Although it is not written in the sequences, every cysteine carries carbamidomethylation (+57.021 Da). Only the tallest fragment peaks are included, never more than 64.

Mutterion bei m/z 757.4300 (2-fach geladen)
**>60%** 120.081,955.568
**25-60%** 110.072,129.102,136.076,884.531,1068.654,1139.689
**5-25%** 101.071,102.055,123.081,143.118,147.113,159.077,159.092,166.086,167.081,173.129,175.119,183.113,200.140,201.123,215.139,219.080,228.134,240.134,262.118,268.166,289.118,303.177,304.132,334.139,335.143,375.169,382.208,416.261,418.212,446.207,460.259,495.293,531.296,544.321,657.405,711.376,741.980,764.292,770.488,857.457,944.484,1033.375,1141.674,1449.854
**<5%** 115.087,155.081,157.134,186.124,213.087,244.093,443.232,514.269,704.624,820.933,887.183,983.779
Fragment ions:
101.071 → a2
175.119 → y1
200.140 → a3
219.080 → internal-M[+15.9949]A
228.134 → b3
303.177 → y2
304.132 → internal-GVM[+15.9949]
375.169 → b4
382.208 → b5-CH4SO
416.261 → y3
418.212 → a5
446.207 → b5
495.293 → b6-CH4SO
544.321 → y4
657.405 → y5
770.488 → y6
857.457 → b9
884.531 → y7
955.568 → y8
1068.654 → y9
1139.689 → y10
Ranking:
  AGVM[+15.9949]ALANLLQIQR (0.99)
PTMs: oxidation on M4
Elemental formula: C65H116N20O19S
Calculated mass: 1512.8446 Da
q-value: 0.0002
Source protein: RNA transcription, translation and transport factor protein (RTRAF, Q9Y224)
Organism: Homo sapiens
Measured neutral mass: 1512.845 Da

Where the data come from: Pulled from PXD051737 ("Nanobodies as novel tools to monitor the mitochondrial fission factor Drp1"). The sample under study is from Homo sapiens. Experimental condition: strain: HEK293; material: cell lysate pull-down (bound fraction); extract: nanotrap immunoprecipitation. Enzyme used for proteolysis: trypsin. The measurements were made on Q Exactive HF. Multiply charged fragments may be listed at their singly charged m/z, since the data were charge-deconvoluted.